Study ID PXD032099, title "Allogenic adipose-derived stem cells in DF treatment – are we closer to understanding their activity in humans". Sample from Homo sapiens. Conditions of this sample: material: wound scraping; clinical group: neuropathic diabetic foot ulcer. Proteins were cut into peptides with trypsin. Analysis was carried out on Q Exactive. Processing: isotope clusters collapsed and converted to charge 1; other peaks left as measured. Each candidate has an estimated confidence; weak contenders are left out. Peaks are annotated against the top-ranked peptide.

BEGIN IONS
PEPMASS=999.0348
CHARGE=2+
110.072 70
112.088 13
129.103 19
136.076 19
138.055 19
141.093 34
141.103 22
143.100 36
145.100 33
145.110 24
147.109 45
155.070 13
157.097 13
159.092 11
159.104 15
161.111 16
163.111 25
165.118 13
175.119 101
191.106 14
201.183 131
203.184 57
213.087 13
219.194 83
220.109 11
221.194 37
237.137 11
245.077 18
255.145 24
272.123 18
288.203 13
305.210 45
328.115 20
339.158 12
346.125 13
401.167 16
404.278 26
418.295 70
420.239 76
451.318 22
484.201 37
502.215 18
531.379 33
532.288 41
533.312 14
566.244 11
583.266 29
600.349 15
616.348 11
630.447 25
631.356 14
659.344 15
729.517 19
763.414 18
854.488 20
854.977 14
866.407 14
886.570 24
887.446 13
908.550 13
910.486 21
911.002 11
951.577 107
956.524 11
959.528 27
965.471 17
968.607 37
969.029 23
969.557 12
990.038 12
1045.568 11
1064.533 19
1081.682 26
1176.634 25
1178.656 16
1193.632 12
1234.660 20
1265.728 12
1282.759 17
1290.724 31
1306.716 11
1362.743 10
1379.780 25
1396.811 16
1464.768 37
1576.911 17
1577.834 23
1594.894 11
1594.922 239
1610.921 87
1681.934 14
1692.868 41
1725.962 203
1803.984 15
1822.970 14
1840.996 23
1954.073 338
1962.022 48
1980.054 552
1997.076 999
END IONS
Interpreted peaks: 175.119 [y1]; 532.288 [y4]; 631.356 [y5]; 959.528 [y8]; 1234.660 [y10]; 1577.834 [y13]; 420.239 [b1]; 763.414 [b4]; 910.486 [b5]; 1822.970 [b13]; 255.145 [y2-NH3]; 990.038 [p-H2O^2]; 1997.076 [p]; 112.088 [imm R-NH3]; 136.076 [imm Y]
Leading candidate: [iTRAQ8plex]-DLTEFQTNLVPYPR - favoured, 80%
Precursor neutral mass: 1996.055 Da